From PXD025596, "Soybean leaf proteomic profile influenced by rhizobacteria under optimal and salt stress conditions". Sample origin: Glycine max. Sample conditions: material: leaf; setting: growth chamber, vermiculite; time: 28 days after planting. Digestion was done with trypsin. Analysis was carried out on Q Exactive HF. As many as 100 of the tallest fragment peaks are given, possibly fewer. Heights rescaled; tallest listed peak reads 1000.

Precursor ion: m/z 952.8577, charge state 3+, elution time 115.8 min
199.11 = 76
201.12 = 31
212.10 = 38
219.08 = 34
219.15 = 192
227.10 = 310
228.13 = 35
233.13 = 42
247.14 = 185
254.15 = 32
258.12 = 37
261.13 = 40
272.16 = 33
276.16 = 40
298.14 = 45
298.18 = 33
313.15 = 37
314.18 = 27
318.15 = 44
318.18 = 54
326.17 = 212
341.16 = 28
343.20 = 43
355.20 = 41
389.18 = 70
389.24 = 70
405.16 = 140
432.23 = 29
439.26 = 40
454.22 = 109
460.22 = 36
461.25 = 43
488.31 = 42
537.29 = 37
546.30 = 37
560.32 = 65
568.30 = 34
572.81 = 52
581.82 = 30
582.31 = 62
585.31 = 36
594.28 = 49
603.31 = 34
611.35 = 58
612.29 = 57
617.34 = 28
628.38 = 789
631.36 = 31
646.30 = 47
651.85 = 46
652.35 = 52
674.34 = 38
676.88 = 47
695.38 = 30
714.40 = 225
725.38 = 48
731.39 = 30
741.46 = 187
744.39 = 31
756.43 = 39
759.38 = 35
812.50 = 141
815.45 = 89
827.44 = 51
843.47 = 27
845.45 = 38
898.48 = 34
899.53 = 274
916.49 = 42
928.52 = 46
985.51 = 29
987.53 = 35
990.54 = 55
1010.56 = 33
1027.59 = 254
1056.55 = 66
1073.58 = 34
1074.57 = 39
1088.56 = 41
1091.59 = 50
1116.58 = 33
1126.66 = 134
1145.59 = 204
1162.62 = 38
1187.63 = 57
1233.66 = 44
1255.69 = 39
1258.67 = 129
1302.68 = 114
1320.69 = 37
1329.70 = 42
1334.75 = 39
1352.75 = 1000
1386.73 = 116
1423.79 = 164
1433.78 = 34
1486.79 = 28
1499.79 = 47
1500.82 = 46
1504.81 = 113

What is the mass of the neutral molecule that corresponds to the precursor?
2855.551 Da. Working: subtract the proton mass 1.00728 from the m/z, then multiply by 3.

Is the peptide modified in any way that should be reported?
No, there is none to report.

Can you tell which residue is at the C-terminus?
Residue: arginine (R).

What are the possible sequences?
- VFAGGKPVSFTAASLAPEVQSAIPSGLVR: 0.99

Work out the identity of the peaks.
int. PE-CO 199.11, int. SL 201.12, a(2) 219.15, int. PE 227.10, int. VQ 228.13, b(2) 247.14, int. ASL-H2O 254.15, int. ASL 272.16, int. APE 298.14, int. IPS 298.18, int. AGGK 314.18, b(3) 318.18, int. PEV 326.17, int. AASL 343.20, int. IPSG 355.20, b(5) 432.23, b(11)-H2O²⁺ 537.29, b(11)²⁺ 546.30, b(6) 560.32, b(12)-H2O²⁺ 572.81, b(12)²⁺ 581.82, int. PVSFTA 603.31, y(6)-NH3 611.35, b(13)²⁺ 617.34, y(6) 628.38, b(14)-H2O²⁺ 651.85, b(14)-H2O²⁺+i 652.35, y(13)²⁺ 676.88, y(7) 741.46, b(16)-NH3²⁺ 744.39, b(8) 756.43, y(8) 812.50, b(9) 843.47, y(9) 899.53, b(10) 990.54, y(10)-NH3 1010.56, y(10) 1027.59, b(11)-H2O 1073.58, b(11)-NH3 1074.57, b(11) 1091.59, y(11) 1126.66, b(12)-NH3 1145.59, b(12) 1162.62, b(13) 1233.66, y(12) 1255.69, b(14)-H2O 1302.68, b(14) 1320.69, y(13)-H2O 1334.75, y(13) 1352.75, y(14) 1423.79, b(15) 1433.78, b(16)-H2O 1486.79, b(16) 1504.81

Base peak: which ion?
m/z: 1352.75 | Ion: y(13) | Description: the last 13 residues (PEVQSAIPSGLVR), charge 1+